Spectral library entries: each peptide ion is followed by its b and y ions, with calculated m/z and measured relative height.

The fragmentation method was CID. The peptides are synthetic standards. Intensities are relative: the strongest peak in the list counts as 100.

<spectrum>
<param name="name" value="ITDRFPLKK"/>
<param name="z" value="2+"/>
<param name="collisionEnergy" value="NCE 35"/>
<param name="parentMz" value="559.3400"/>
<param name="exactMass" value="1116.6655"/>
<mz>215.139 275.208 330.166 365.698 388.292 394.761 422.240 452.274 485.345 486.267 502.798 632.413 633.336 730.388 788.514 843.472 903.541 971.567 1004.589</mz>
<int>3 8 2 2 1 18 1 3 10 30 9 5 16 4 5 98 7 100 3</int>
<annotation>"b2" "y2" "b3" "b6^2" "y3" "y6^2" "b7^2" "y7^2" "y4" "b4" "y8^2" "y5" "b5" "b6" "y6" "b7" "y7" "b8" "y8"</annotation>
</spectrum>

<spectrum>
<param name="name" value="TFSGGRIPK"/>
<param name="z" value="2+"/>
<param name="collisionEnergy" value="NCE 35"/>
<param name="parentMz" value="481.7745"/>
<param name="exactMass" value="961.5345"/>
<mz>147.113 244.166 249.123 285.690 303.653 314.200 336.155 357.716 360.195 393.177 408.722 431.251 450.198 513.351 570.372 606.299 627.394 714.426 719.383 816.436</mz>
<int>6 10 22 1 2 2 7 37 3 2 9 22 15 3 8 7 19 100 25 19</int>
<annotation>"y1" "y2" "b2" "y5^2" "b6^2" "y6^2" "b3" "y7^2" "b7^2" "b4" "b8^2" "y8^2" "b5" "y4" "y5" "b6" "y6" "y7" "b7" "b8"</annotation>
</spectrum>

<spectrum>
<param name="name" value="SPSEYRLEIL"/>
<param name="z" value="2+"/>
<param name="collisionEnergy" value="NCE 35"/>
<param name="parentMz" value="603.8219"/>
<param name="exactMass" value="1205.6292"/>
<mz>185.092 245.186 272.124 374.229 401.167 417.211 481.733 487.313 511.779 538.275 560.306 564.230 643.414 720.331 806.477 833.415 935.520 962.458 1022.552 1075.542</mz>
<int>4 16 2 1 6 2 43 3 3 100 13 3 7 10 19 9 6 55 15 15</int>
<annotation>"b2" "y2" "b3" "y3" "b4" "b7^2" "b8^2" "y4" "y8^2" "b9^2" "y9^2" "b5" "y5" "b6" "y6" "b7" "y7" "b8" "y8" "b9"</annotation>
</spectrum>

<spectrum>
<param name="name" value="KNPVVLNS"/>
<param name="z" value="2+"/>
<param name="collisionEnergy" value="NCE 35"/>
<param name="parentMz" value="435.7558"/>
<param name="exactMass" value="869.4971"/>
<mz>220.093 243.145 326.213 333.177 383.235 538.335 628.366 651.419 765.462</mz>
<int>47 13 20 60 73 100 13 80 47</int>
<annotation>"y2" "b2" "b6^2" "y3" "b7^2" "b5" "y6" "b6" "b7"</annotation>
</spectrum>

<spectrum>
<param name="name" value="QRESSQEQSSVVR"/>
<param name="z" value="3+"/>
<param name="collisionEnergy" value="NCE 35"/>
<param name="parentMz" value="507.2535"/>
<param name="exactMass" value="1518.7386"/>
<mz>175.119 274.187 285.167 294.640 338.193 358.670 373.256 402.714 423.191 460.288 466.743 487.220 501.242 530.736 547.320 574.252 588.274 618.297 623.787 673.321 675.378 716.332 804.421 845.375</mz>
<int>9 23 5 5 14 12 21 12 44 53 7 100 14 26 98 12 12 2 9 14 44 21 19 12</int>
<annotation>"y1" "y2" "b2" "b5^2" "y6^2" "b6^2" "y3" "y7^2" "b7^2" "y4" "y8^2" "b8^2" "b4" "b9^2" "y5" "b10^2" "b5" "y11^2" "b11^2" "b12^2" "y6" "b6" "y7" "b7"</annotation>
</spectrum>

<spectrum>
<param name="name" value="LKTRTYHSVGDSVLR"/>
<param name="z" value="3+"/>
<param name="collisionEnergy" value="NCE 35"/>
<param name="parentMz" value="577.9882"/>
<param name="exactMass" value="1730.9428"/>
<mz>175.119 242.186 288.203 373.214 382.227 387.271 416.730 450.756 474.303 485.259 494.272 499.335 543.806 566.791 572.317 589.330 600.383 617.315 629.831 646.352 673.347 695.365 722.881 745.420 763.446 779.423 809.937 832.452 900.505 969.511</mz>
<int>4 3 2 1 2 2 1 100 41 49 50 3 59 63 5 11 2 2 18 96 3 4 4 82 13 11 9 56 9 2</int>
<annotation>"y1" "b2" "y2" "y7^2" "b6^2" "y3" "y8^2" "b7^2" "y4" "y9^2" "b8^2" "b4" "b9^2" "y10^2" "b10^2" "y5" "b5" "y11^2" "b11^2" "y6" "b12^2" "y12^2" "b13^2" "y7" "b6" "b14^2" "y14^2" "y8" "b7" "y9"</annotation>
</spectrum>

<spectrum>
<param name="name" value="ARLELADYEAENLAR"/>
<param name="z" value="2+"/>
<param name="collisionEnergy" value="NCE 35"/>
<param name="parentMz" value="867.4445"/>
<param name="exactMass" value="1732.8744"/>
<mz>359.240 401.706 470.272 473.283 531.267 566.785 583.356 602.326 631.307 654.393 673.363 688.328 697.333 744.870 753.875 769.420 780.389 802.405 831.926 932.484 965.469 1061.526 1080.496 1132.563 1151.533 1261.606 1264.617 1375.649 1393.659 1488.733 1506.743 1559.770</mz>
<int>2 2 8 14 1 3 6 3 2 5 23 2 4 7 2 100 2 7 5 5 97 20 14 5 15 16 18 7 5 4 10 10</int>
<annotation>"y3" "y7^2" "b4" "y4" "b9^2" "b10^2" "b5" "y5" "b11^2" "b6" "y6" "b12^2" "y12^2" "b13^2" "y13^2" "b7" "b14^2" "y7" "y14^2" "b8" "y8" "b9" "y9" "b10" "y10" "b11" "y11" "b12" "y12" "b13" "y13" "b14"</annotation>
</spectrum>